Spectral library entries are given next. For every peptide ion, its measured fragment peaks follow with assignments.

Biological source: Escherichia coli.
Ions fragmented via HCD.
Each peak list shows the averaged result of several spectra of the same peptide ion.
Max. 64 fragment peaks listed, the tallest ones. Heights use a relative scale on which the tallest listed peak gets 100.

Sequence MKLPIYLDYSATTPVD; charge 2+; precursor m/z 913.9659
129.1030	24	?
136.0764	15	imm(Y)
147.1133	4	?
159.0924	8	?
169.1344	50	?
171.1136	4	?
173.1292	4	?
175.1202	7	?
183.1502	7	?
185.0928	3	?
197.1294	62	?
199.1087	3	?
201.1241	5	?
215.1400	5	?
226.1199	4	?
228.1349	3	?
229.1187	3	?
229.1561	4	?
230.1150	4	?
233.1139	10	y2
242.1507	4	?
244.1669	5	?
260.1443	9	b2
270.1823	5	?
273.1214	4	?
288.2038	3	?
298.1773	4	int. TPV
312.1566	3	y3-H2O
330.1675	100	y3
337.2258	4	?
355.2173	3	b3-H2O
365.2216	5	?
373.2288	12	b3
374.2089	6	int. PIY
383.2314	4	?
428.2164	5	?
431.2153	12	y4
480.3192	3	?
583.3637	5	b5
594.3335	9	?
602.3210	9	int. PIYLD
716.4009	5	?
717.3883	6	?
746.4298	6	b6
765.3846	5	int. PIYLDY
816.4463	4	?
850.4842	6	?
852.4277	3	?
859.5141	6	b7
871.4712	3	?
896.4658	3	?
974.5346	5	b8
984.0327	5	?
1006.4922	4	?
1068.6558	13	?
1100.5854	7	?
1107.5472	4	?
1137.5878	6	?
1295.6702	5	b11
1378.7124	3	b12-H2O
1396.7249	4	b12
1461.7533	4	?
1479.7649	8	b13-H2O
1497.7745	10	b13
Match probability: 99%

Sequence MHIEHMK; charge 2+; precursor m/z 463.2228
102.0548	8	imm(E)
104.0528	89	imm(M)
110.0713	100	imm(H)
120.0809	19	?
129.1024	80	y1-H2O
130.0864	55	y1-NH3
136.0761	10	?
147.1130	74	y1
156.0769	9	?
158.0924	7	?
166.0621	9	?
170.0634	11	?
175.0867	7	?
175.1191	19	?
185.0716	10	?
185.1651	7	?
188.0741	38	?
193.1086	15	?
202.0827	8	?
204.1347	8	?
221.1042	8	?
223.1557	21	?
233.0957	39	?
234.1241	8	?
241.1120	11	a2
249.0986	17	?
251.1505	59	?
267.1090	24	?
269.1069	37	b2
270.1607	33	?
276.1674	20	?
278.1535	38	y2
287.1168	17	?
288.1716	15	?
298.1545	17	?
299.1351	7	?
310.6528	9	?
316.1684	7	?
333.1810	20	?
349.1872	8	?
362.1836	7	?
370.1987	41	?
380.1405	10	int. EHM-H2O
382.1914	16	b3
388.2094	15	?
398.1494	61	int. EHM
408.1876	7	?
410.1854	18	?
415.2126	57	y3
427.2351	21	?
444.2616	22	?
448.2149	7	?
471.2458	7	?
483.2380	8	a4
489.2579	7	?
499.2410	10	?
511.2320	17	b4
517.2522	11	int. HIEH
528.2974	23	?
620.2978	13	a5
648.2903	9	b5
665.3560	16	?
683.3367	17	?
794.3993	10	y6
Match probability: 99%

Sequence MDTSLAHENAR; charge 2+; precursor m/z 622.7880
86.0969	68	imm(L/I)
104.0531	46	imm(M)
110.0715	38	imm(H)
124.4191	45	?
124.4261	56	?
124.4350	23	?
124.4399	19	?
124.4443	27	?
124.4514	17	?
124.4569	36	?
124.4669	65	?
124.4761	74	?
124.4856	68	?
124.4907	49	?
124.4961	100	?
124.5046	76	?
124.5180	99	?
124.5306	15	?
129.1022	17	?
130.0863	15	?
147.1128	15	?
175.1188	54	y1
199.1802	36	?
201.0690	14	?
219.0795	20	a2
227.1751	20	?
247.0744	61	b2
284.1597	8	?
286.1031	11	?
290.1454	44	?
301.7826	81	?
348.1218	14	b3
349.1717	11	y6++
360.1987	21	y3
399.1332	8	?
417.1433	20	b4-H2O
444.2560	27	?
489.2411	34	y4
626.2996	83	y5
697.3368	99	y6
800.3967	23	?
810.4201	29	y7
897.4517	31	y8
998.4980	15	y9
1113.5205	10	y10
Match probability: 99%